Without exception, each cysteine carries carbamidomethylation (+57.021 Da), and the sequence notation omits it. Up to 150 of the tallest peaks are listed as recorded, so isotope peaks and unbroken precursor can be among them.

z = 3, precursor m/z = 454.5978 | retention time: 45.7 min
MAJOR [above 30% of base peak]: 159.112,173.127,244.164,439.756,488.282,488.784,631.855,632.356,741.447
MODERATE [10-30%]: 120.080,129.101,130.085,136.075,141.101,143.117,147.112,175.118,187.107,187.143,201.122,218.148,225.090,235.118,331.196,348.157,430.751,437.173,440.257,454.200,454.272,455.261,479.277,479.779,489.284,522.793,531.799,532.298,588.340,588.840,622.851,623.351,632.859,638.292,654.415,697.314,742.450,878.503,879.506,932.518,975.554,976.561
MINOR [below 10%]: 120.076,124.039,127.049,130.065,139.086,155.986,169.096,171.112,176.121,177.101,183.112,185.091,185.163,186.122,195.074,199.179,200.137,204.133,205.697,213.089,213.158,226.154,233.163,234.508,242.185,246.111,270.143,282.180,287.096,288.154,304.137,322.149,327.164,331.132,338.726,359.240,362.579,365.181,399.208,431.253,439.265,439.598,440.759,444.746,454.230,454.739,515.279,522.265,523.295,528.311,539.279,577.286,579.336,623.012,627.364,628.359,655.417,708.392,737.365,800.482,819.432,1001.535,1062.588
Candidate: VSLSPHSPLLSPK - high, 99%
Calculated mass: 1360.7715 Da; Precursor error: +0.1 ppm; Explained intensity: 66%; Protein: NAC-alpha domain-containing protein 1 (NACAD, O15069); Protein positions: 1297-1309; Measured neutral mass: 1360.772 Da; Stretches of unproven order: P8-L10
Assigned peaks: y1 at 147.11, y2 at 244.16, y3 at 331.20, y6 at 654.42, y7 at 741.45, y8 at 878.50, y8++ at 439.76, y9 at 975.55, y9++ at 488.28, y10 at 1062.59, y10++ at 531.80, y11++ at 588.34, y12++ at 631.86, b2 at 187.11, y1-H2O at 129.10, y1-NH3 at 130.09, y2-H2O at 226.15, y8-H2O++ at 430.75, y9-H2O++ at 479.28, y10-H2O++ at 522.79, y11-H2O++ at 579.34, y12-H2O++ at 622.85, b2-H2O at 169.10, b3-H2O at 282.18, a2 at 159.11, SL-CO internal at 173.13, SL-H2O internal at 183.11, SP internal at 185.09, SL internal at 201.12, PH internal at 235.12, SLS-H2O internal at 270.14, SLS internal at 288.15, SPH-H2O internal at 304.14, SPH internal at 322.15, y8-H2O++ 13C at 431.25, y8++ 13C at 440.26, y8++ 13C2 at 440.76, y9-H2O++ 13C at 479.78, y9++ 13C at 488.78, y9++ 13C2 at 489.28, y10-H2O++ 13C at 523.30, y10++ 13C at 532.30, y11++ 13C at 588.84, y12-H2O++ 13C at 623.35, y12++ 13C at 632.36, y12++ 13C2 at 632.86, y6 13C at 655.42, y7 13C at 742.45, y8 13C at 879.51, y9 13C at 976.56

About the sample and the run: Species of origin: Homo sapiens. Digest: trypsin. Instrument = Orbitrap Fusion Lumos; fragmentation = HCD.